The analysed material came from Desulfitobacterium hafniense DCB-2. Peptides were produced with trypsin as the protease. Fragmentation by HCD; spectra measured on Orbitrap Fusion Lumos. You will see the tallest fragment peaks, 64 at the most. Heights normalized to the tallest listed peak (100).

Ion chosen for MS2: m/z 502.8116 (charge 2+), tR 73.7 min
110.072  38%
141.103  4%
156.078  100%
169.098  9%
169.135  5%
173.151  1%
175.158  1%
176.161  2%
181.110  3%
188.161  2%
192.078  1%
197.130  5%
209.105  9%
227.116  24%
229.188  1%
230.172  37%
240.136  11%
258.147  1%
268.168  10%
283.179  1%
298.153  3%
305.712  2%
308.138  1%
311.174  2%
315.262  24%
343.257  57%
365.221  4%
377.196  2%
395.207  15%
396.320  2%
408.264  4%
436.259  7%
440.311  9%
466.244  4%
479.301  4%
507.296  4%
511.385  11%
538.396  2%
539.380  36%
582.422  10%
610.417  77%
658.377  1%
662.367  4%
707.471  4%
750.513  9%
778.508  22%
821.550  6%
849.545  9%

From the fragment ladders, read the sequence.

Neutral mass 1003.609 Da (precursor m/z 502.8116, 2+).

Here is the y series, read from the C-terminus and starting from water plus a proton (19.018):
y1 156.078: +137.060 = H
y2 227.116: +71.038 = A
y3 298.153: +71.037 = A
y4 395.207: +97.054 = P
y5 466.244: +71.037 = A
y7 662.367: +196.123 = a gap that may be P + V (this step gives no order)
Subtracting the last y ion from MH+: 342.25 = L/I with the terminal +229.16

From the N-terminus, the b series, with one proton (1.007) as its origin:
b1 343.257: +342.250 = L/I with the terminal +229.16
b2 440.311: +97.054 = P
b3 539.380: +99.069 = V
b4 610.417: +71.037 = A
b5 707.471: +97.054 = P
b6 778.508: +71.037 = A
b7 849.545: +71.037 = A
From the final b ion to the whole peptide (MH+ minus water): 137.06 = H

The spectrum matches (tmt)-LPVAPAAH, whose calculated mass is 1003.602 Da. The ladders do not distinguish L from I.

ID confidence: very high, 99%
Fragment annotation: 156.078 [y1], 227.116 [y2], 298.153 [y3], 395.207 [y4], 466.244 [y5], 662.367 [y7], 343.257 [b1], 440.311 [b2], 539.380 [b3], 610.417 [b4], 707.471 [b5], 778.508 [b6], 849.545 [b7], 209.105 [y2-H2O], 377.196 [y4-H2O], 315.262 [a1], 511.385 [a3], 582.422 [a4], 750.513 [a6], 821.550 [a7], 141.103 [int. AP-CO], 169.098 [int. AP], 169.135 [int. PV-CO], 197.130 [int. PV], 240.136 [int. APA], 268.168 [int. PVA], 311.174 [int. APAA], 365.221 [int. PVAP], 436.259 [int. PVAPA], 507.296 [int. PVAPAA], 110.072 [immonium H], 230.172 [whole tag]